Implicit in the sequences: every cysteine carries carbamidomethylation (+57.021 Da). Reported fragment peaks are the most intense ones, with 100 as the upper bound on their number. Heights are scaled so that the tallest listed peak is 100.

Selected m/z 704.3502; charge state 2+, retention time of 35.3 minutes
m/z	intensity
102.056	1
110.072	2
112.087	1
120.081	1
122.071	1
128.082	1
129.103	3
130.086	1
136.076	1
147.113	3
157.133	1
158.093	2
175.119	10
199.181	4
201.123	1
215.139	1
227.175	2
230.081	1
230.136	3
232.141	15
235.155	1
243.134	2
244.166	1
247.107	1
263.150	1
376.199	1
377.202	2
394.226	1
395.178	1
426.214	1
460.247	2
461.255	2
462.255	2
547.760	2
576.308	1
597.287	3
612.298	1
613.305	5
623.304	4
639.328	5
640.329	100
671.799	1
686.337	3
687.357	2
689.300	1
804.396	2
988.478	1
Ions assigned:
imm(E)	102.06
imm(R-NH3)	112.09
y1-NH3	158.09
y1	175.12
a2	199.18
b2	227.18
y5	576.31
y7	804.40
y9-CH4SO	988.48
Best candidate: LLETM[+15.9949]NNTTAQR
Match confidence: 90%
Other contenders: none close
Modified residues: oxidation on M5; Chemical formula: C56H98N18O22S; Cleavages seen: 4 of 11; Species: Caenorhabditis elegans

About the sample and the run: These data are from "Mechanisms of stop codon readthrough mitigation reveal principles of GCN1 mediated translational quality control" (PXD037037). Organisms in this study: Caenorhabditis elegans and Homo sapiens. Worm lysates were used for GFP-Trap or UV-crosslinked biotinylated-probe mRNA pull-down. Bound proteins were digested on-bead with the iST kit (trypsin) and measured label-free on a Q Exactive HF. The proteins were cleaved with trypsin. Note that the data were acquired on Q Exactive HF with HCD fragmentation.